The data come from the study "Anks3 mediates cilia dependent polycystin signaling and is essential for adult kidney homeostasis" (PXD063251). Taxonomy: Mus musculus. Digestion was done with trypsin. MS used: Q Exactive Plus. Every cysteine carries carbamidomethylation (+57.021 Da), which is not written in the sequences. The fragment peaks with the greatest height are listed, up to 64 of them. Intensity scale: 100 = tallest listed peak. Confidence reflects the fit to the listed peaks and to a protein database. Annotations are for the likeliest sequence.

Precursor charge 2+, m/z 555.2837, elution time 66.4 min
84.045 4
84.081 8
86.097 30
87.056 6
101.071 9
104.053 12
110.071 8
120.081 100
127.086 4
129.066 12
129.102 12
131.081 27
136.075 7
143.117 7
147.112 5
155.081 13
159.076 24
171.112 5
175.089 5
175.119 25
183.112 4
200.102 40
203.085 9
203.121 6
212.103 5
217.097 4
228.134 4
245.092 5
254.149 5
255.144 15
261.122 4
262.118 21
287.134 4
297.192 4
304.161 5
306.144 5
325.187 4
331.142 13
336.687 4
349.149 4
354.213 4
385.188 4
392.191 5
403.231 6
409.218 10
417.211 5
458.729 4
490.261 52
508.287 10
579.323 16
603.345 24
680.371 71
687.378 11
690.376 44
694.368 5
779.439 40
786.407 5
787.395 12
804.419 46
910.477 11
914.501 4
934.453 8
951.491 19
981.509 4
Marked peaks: 175.119 -> y1+ | 304.161 -> y2+ | 403.231 -> y3+ | 490.261 -> y4+ | 603.345 -> y5+ | 690.376 -> y6+ | 804.419 -> y7+ | 951.491 -> y8+ | 159.076 -> b2+ | 306.144 -> b3+ | 287.134 -> y2-NH3+ | 336.687 -> y6-H2O++ | 786.407 -> y7-H2O+ | 787.395 -> y7-NH3+ | 934.453 -> y8-NH3+ | 131.081 -> a2+ | 262.118 -> FN internal | 331.142 -> FNS-H2O internal | 349.149 -> FNS internal | 84.045 -> immonium E-H2O | 86.097 -> immonium L/I | 87.056 -> immonium N | 120.081 -> immonium F
Matches:
1) SAFNSISVER | very strong
Calculated monoisotopic mass: 1108.5513 Da | Mass error: +1.4 ppm | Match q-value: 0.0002